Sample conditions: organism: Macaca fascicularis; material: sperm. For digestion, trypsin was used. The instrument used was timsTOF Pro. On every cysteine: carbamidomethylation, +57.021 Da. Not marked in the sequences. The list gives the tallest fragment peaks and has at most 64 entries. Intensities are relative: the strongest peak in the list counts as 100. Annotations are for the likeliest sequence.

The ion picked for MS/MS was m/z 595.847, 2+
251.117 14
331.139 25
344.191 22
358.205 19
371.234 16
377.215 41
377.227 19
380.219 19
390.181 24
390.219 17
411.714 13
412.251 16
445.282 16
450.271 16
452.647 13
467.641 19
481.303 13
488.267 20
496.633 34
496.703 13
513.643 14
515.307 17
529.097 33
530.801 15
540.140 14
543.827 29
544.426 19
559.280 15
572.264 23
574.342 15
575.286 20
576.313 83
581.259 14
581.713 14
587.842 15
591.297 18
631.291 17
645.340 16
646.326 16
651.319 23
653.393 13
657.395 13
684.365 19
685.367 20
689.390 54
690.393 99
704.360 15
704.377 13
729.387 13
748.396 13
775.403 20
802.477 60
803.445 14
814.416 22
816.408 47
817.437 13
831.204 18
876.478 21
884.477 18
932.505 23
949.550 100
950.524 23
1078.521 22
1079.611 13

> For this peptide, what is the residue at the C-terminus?
Lysine (K).

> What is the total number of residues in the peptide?
Number of residues: 10.

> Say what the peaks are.
y3 377.23
y5 576.31
y6 689.39
y7 802.48
y8 949.55
y5-NH3 559.28
y8-NH3 932.51
y9-NH3++ 530.80
AQM internal 331.14

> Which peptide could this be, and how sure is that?
1. IQFLLAQMVK [firm]